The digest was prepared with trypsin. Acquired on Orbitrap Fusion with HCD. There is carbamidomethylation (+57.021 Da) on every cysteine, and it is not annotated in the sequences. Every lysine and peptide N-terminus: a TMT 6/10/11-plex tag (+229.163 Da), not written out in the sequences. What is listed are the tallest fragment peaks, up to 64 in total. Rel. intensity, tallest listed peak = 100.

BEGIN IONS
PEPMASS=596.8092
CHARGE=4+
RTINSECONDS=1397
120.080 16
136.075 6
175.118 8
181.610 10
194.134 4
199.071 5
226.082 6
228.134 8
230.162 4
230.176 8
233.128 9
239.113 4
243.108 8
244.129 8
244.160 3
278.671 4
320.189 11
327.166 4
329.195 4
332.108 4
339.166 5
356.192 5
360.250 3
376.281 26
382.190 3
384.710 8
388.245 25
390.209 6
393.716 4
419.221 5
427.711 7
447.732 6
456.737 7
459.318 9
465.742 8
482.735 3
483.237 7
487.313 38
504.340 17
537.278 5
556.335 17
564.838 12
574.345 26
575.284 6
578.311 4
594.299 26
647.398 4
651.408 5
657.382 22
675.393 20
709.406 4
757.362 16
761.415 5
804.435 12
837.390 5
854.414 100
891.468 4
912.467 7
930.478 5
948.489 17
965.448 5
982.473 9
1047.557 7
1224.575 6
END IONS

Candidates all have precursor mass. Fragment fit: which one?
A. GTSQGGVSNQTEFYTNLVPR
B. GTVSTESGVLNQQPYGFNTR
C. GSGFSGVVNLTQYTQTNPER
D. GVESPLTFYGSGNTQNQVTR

Select B (GTVSTESGVLNQQPYGFNTR). The counts of b and y ions that match are 2 for A, 17 for B, 2 for C and 1 for D.

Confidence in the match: 99%
Annotated peaks: {"y1": 175.118, "y3": 390.209, "y4": 537.278, "y5": 594.299, "y6": 757.362, "y7": 854.414, "y7^2+": 427.711, "y8": 982.473, "y10": 1224.575, "b2": 388.245, "b3": 487.313, "b4": 574.345, "b5": 675.393, "b6": 804.435, "b7": 891.468, "b8": 948.489, "b9": 1047.557, "y7-17": 837.390, "y8-17": 965.448, "y8-18^2+": 482.735, "b4-18": 556.335, "b5-18": 657.382, "b8-18": 930.478, "a2": 360.250, "a3": 459.318, "int(LN)": 228.134, "int(NQ)": 243.108, "int(SGV)": 244.129, "int(LNQ)": 356.192, "imm(F)": 120.080, "imm(Y)": 136.075}